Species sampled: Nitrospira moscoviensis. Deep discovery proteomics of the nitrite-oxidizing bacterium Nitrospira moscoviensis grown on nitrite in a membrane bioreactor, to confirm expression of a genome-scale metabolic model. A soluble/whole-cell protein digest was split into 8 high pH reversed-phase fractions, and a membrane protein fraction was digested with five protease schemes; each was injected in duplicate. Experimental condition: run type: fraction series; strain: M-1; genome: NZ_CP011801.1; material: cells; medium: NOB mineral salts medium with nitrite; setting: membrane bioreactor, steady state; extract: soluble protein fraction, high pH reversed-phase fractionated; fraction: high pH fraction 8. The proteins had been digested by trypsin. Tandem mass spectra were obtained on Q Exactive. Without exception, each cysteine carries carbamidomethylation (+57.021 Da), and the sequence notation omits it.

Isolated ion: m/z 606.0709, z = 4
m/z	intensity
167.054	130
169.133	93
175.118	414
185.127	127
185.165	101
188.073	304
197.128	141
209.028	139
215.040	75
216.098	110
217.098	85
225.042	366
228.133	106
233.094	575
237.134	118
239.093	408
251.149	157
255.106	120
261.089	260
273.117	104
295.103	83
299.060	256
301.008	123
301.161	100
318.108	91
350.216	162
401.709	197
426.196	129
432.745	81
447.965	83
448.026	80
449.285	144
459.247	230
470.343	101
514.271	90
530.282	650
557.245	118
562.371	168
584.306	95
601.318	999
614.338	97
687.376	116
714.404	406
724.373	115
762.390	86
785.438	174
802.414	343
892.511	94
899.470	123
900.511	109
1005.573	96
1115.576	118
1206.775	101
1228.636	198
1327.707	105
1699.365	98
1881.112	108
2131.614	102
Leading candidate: MEGSQVLVLHVIDTNALAAFHR - near certain
Molecular formula: C107H173N31O31S; Precursor mass error: -3.7 ppm; Share of listed intensity explained: 53%; Cleavages seen: 11 of 21; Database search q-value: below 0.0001; Protein match: Putative Universal stress protein (NITMOv2_3830, A0A0K2GH90); Precursor neutral mass: 2420.254 Da
Ions assigned:
mz,ion
601.318,y5
530.282,y4
233.094,a2
175.118,y1
714.404,y6
261.089,b2
459.247,y3
1228.636,y11
785.438,y7
350.216,VLH internal
251.149,LH internal
449.285,VLHV internal
185.127,AL internal
899.470,y8
255.106,GSQ-H2O internal
237.134,HV internal
724.373,y13-NH3++
216.098,SQ internal
228.133,QV internal
1327.707,y12
273.117,GSQ internal
301.161,y5++
318.108,b3